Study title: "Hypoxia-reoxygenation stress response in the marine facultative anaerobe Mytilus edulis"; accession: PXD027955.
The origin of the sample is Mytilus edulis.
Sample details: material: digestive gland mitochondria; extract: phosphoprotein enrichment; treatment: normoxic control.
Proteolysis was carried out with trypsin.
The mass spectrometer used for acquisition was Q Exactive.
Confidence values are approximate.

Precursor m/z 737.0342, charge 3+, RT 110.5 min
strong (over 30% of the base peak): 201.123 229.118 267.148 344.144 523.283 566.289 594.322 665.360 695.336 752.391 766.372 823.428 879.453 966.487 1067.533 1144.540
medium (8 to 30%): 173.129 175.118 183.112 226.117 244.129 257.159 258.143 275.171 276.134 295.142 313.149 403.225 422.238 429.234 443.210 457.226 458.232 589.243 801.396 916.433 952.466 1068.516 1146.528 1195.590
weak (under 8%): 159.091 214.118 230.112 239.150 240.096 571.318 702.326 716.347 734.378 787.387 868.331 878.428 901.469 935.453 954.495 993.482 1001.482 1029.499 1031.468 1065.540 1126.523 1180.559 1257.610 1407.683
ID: LDDLVDKTEDLEASAATFQK
Match confidence: 99%
Modifications: none
Monoisotopic mass: 2208.0798 Da
Error: +0.5 ppm
Cleavages seen: 13 of 19
Protein: Vesicle-associated membrane protein 7 (MEDL_2442, A0A8S3PT60)
Residues: 122-141
Protein's organism: Mytilus edulis
Observed mass: 2208.081 Da
Fragment matches: 275.171 -> y2 | 422.238 -> y3 | 523.283 -> y4 | 594.322 -> y5 | 665.360 -> y6 | 752.391 -> y7 | 823.428 -> y8 | 952.466 -> y9 | 1065.540 -> y10 | 229.118 -> b2 | 344.144 -> b3 | 457.226 -> b4 | 1029.499 -> b9 | 1144.540 -> b10 | 1257.610 -> b11 | 257.159 -> y2-18 | 258.143 -> y2-17 | 734.378 -> y7-18 | 935.453 -> y9-17 | 1126.523 -> b10-18 | 201.123 -> a2 | 429.234 -> a4 | 230.112 -> ASA internal | 244.129 -> DK internal | 276.134 -> FQ internal | 443.210 -> DDLV internal